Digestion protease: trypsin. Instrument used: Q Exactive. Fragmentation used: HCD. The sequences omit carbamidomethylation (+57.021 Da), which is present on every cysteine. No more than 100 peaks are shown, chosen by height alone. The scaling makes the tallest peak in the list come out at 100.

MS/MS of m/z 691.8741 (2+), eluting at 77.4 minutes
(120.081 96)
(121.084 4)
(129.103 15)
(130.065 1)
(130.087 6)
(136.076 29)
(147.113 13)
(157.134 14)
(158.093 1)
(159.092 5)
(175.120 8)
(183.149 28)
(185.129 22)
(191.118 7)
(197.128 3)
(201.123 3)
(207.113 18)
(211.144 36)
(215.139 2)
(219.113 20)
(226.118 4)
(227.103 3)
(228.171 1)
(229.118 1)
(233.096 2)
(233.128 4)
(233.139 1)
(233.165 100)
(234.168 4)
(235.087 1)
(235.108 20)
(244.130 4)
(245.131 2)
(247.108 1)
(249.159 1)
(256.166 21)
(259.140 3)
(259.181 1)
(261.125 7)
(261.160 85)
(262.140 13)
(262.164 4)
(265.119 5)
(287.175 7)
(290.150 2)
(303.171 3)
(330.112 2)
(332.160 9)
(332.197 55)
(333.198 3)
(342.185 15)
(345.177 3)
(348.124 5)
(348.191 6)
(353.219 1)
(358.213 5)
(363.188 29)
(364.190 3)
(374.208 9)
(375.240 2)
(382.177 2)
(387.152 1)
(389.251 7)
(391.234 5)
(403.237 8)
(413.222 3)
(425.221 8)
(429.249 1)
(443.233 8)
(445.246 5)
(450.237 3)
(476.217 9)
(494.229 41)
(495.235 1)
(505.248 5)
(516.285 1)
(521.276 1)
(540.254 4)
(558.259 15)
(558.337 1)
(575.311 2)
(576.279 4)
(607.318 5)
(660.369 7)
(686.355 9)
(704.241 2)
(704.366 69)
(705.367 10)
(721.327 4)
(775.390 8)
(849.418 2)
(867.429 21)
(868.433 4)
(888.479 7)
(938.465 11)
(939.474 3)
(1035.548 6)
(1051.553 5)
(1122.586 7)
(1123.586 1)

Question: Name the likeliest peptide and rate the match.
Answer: IFALAYPIMTDK, probability 99%

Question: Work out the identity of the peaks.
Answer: immonium F (120.081), immonium F isotope (121.084), y1-H2O (129.103), y1-NH3 (130.087), immonium Y (136.076), y1 (147.113), int(AL-CO) (157.134), int(PI-CO) (183.149), int(AL) (185.129), int(FA-CO) (191.118), int(AY-CO) (207.113), int(PI) (211.144), int(FA) (219.113), int(MT) (233.096), int(YP-CO) (233.128), a2 (233.165), a2 isotope (234.168), int(AY) (235.108), y2-H2O (244.130), int(IM) (245.131), int(ALA) (256.166), int(YP) (261.125), b2 (261.160), y2 (262.140), b2 isotope (262.164), int(MTD-H2O) (330.112), int(AYP) (332.160), b3 (332.197), b3 isotope (333.198), int(PIM) (342.185), y3-H2O (345.177), int(MTD) (348.124), int(LAY) (348.191), y3 (363.188), y3 isotope (364.190), int(YPI) (374.208), int(FALA) (403.237), int(PIMT) (443.233), int(LAYP) (445.246), y4-H2O (476.217), y4 (494.229), y4 isotope (495.235), int(YPIM) (505.248), int(PIMTD) (558.259), y5 (607.318), y6-H2O (686.355), y6 (704.366), y6 isotope (705.367), y7-H2O (849.418), y7 (867.429), y7 isotope (868.433), y8 (938.465), y8 isotope (939.474), y9 (1051.553), y10 (1122.586), y10 isotope (1123.586)

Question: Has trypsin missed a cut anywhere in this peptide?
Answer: None.

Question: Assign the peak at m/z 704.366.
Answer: m/z 704.366 is due to y6, that is, the last 6 residues (PIMTDK), charge 1+.

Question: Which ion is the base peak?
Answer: The ion at m/z 233.165 is a2, corresponding to the first 2 residues (IF), charge 1+, minus CO.